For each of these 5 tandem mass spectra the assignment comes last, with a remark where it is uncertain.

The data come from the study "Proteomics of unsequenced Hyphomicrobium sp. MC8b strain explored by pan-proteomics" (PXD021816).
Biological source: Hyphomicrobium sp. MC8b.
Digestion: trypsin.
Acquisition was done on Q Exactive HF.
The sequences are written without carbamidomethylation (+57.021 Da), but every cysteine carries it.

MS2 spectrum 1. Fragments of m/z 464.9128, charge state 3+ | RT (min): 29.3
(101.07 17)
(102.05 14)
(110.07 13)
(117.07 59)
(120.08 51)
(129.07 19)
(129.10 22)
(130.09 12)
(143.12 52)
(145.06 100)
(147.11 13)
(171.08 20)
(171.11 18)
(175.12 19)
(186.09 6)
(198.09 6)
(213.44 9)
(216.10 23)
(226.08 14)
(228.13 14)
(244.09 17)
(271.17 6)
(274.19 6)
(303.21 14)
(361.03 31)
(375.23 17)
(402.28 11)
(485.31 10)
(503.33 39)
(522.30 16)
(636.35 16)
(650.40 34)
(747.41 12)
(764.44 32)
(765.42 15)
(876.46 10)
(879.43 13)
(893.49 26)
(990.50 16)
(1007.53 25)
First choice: SGAGINENFTVRK 50%; else SGAGLNENFTVRK 50%
What each peak is (top candidate): [(147.11, "y(1) +K"), (303.21, "y(2) +R"), (402.28, "y(3) +V"), (503.33, "y(4) +T"), (650.40, "y(5) +F"), (764.44, "y(6) +N"), (893.49, "y(7) +E"), (1007.53, "y(8) +N"), (145.06, "b(2) +SG"), (216.10, "b(3) +A"), (129.10, "y(1)-H2O"), (130.09, "y(1)-NH3"), (485.31, "y(4)-H2O"), (747.41, "y(6)-NH3"), (876.46, "y(7)-NH3"), (990.50, "y(8)-NH3"), (198.09, "b(3)-H2O"), (117.07, "a(2)"), (101.07, "int. GA-CO"), (129.07, "int. GA"), (143.12, "int. GI-CO"), (171.11, "int. GI"), (186.09, "int. GAG"), (226.08, "int. NE-H2O"), (228.13, "int. IN"), (244.09, "int. NE"), (102.05, "imm E"), (120.08, "imm F")]

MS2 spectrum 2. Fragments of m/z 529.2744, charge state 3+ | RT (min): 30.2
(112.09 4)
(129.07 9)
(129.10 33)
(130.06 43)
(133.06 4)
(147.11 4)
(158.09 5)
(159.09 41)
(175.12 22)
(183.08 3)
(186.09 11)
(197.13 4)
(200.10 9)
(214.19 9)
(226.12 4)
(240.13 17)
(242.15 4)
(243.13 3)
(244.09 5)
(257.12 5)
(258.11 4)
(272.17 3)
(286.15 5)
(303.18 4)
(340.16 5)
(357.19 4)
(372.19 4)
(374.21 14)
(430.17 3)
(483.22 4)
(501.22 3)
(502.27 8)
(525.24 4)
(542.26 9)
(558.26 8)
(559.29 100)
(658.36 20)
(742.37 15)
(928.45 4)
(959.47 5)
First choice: GAIEKQDWVGQAQR 99%
Backbone bonds with an ion: 10 of 13; Order not shown by the fragments: G1-A2, E4-Q6
What each peak is: [(175.12, "y(1) +R"), (303.18, "y(2) +Q"), (374.21, "y(3) +A"), (502.27, "y(4) +Q"), (559.29, "y(5) +G"), (658.36, "y(6) +V"), (959.47, "y(8) +DW"), (129.07, "b(2) +GA"), (242.15, "b(3) +I"), (742.37, "b(7)"), (928.45, "b(8) +W"), (158.09, "y(1)-NH3"), (286.15, "y(2)-NH3"), (357.19, "y(3)-NH3"), (542.26, "y(5)-NH3"), (186.09, "int. GQ"), (200.10, "int. QA"), (243.13, "int. IE"), (244.09, "int. QD"), (257.12, "int. GQA"), (372.19, "int. KQD"), (558.26, "int. KQDW"), (112.09, "imm R-NH3"), (159.09, "imm W")]

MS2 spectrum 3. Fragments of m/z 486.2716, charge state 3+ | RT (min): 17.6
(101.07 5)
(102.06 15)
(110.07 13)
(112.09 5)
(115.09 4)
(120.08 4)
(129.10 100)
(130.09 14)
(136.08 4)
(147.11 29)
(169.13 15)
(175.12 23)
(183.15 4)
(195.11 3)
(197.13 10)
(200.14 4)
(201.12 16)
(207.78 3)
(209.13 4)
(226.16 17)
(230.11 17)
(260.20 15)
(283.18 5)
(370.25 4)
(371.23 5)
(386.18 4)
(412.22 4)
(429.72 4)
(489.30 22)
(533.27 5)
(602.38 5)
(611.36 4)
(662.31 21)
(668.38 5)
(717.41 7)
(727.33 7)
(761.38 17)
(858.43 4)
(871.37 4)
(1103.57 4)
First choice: KPKGEAEDLTQIK 99%
Backbone bonds with an ion: 8 of 12; Order not shown by the fragments: K1-P2, G4-A6, T10-Q11
What each peak is: [(147.11, "y(1) +K"), (260.20, "y(2) +I"), (489.30, "y(4) +TQ"), (602.38, "y(5) +L"), (717.41, "y(6) +D"), (1103.57, "y(10)"), (226.16, "b(2) +KP"), (611.36, "b(6)"), (129.10, "y(1)-H2O"), (130.09, "y(1)-NH3"), (370.25, "y(3)-H2O"), (371.23, "y(3)-NH3"), (209.13, "b(2)-NH3"), (283.18, "int. PKG"), (412.22, "int. PKGE"), (101.07, "imm Q"), (102.06, "imm E")]

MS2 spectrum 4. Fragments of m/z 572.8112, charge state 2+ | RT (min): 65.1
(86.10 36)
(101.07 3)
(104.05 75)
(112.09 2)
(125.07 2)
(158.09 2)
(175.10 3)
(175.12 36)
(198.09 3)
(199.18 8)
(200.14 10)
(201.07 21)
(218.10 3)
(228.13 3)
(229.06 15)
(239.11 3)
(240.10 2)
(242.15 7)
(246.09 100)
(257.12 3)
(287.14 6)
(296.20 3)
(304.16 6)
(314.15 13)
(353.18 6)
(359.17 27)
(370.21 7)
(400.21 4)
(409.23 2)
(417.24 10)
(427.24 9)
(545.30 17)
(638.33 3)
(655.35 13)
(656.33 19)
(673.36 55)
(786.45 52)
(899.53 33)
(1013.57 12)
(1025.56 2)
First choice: MNIIQQLER 99%
Backbone bonds with an ion: 8 of 8; Order not shown by the fragments: none
What each peak is: [(175.12, "y(1) +R"), (304.16, "y(2) +E"), (417.24, "y(3) +L"), (545.30, "y(4) +Q"), (673.36, "y(5) +Q"), (786.45, "y(6) +I"), (899.53, "y(7) +I"), (1013.57, "y(8) +N"), (246.09, "b(2) +MN"), (359.17, "b(3) +I"), (158.09, "y(1)-NH3"), (287.14, "y(2)-NH3"), (400.21, "y(3)-NH3"), (655.35, "y(5)-H2O"), (656.33, "y(5)-NH3"), (229.06, "b(2)-NH3"), (218.10, "a(2)"), (200.14, "int. NI-CO"), (228.13, "int. NI"), (242.15, "int. IQ"), (257.12, "int. QQ"), (370.21, "int. IQQ"), (86.10, "imm L/I"), (101.07, "imm Q"), (104.05, "imm M"), (112.09, "imm R-NH3")]

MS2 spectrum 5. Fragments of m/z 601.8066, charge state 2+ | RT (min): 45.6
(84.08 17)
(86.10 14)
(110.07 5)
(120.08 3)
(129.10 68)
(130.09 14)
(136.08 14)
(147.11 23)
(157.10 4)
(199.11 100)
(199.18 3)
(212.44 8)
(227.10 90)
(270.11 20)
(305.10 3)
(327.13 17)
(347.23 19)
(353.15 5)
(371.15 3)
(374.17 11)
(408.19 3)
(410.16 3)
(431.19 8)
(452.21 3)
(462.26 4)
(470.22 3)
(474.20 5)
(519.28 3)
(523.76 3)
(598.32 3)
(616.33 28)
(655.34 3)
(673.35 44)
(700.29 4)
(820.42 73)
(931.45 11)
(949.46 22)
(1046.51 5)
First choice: GVPEFGPGDTVK 99%
Backbone bonds with an ion: 9 of 11; Order not shown by the fragments: G1-V2, T10-V11
What each peak is: [(147.11, "y(1) +K"), (347.23, "y(3) +TV"), (462.26, "y(4) +D"), (519.28, "y(5) +G"), (616.33, "y(6) +P"), (673.35, "y(7) +G"), (820.42, "y(8) +F"), (949.46, "y(9) +E"), (1046.51, "y(10) +P"), (523.76, "y(10) 2+"), (157.10, "b(2) +GV"), (130.09, "y(1)-NH3"), (598.32, "y(6)-H2O"), (655.34, "y(7)-H2O"), (931.45, "y(9)-H2O"), (129.10, "a(2)"), (199.11, "int. PE-CO"), (227.10, "int. PE"), (270.11, "int. PGD"), (327.13, "int. GPGD"), (371.15, "int. PGDT"), (374.17, "int. PEF"), (470.22, "int. PGDTV"), (84.08, "imm K-NH3"), (120.08, "imm F")]